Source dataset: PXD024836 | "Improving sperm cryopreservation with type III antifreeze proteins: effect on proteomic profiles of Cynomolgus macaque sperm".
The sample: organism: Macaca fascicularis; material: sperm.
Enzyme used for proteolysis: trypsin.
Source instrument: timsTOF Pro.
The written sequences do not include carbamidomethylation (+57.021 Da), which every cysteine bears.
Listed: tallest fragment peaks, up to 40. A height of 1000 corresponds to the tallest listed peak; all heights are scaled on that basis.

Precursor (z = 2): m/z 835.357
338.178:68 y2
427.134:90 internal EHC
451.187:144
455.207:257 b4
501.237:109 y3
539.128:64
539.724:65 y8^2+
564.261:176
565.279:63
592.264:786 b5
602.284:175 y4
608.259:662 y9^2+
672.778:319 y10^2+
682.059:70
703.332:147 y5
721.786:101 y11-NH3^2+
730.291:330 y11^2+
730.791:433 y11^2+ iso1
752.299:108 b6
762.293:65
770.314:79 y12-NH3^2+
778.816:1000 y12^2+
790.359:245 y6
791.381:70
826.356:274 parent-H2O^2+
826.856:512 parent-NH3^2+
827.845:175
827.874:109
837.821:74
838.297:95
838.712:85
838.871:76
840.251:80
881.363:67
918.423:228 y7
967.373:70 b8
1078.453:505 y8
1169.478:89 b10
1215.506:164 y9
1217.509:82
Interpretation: LPDEHCQSTTYYR
Probability correct: 99%
Chemical formula: C71H104N20O25S | Explained intensity: 82% | Cleavages seen: 11 of 12 | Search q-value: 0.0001 | Neutral mass: 1668.699 Da | Cleavage: one end was not made by the enzyme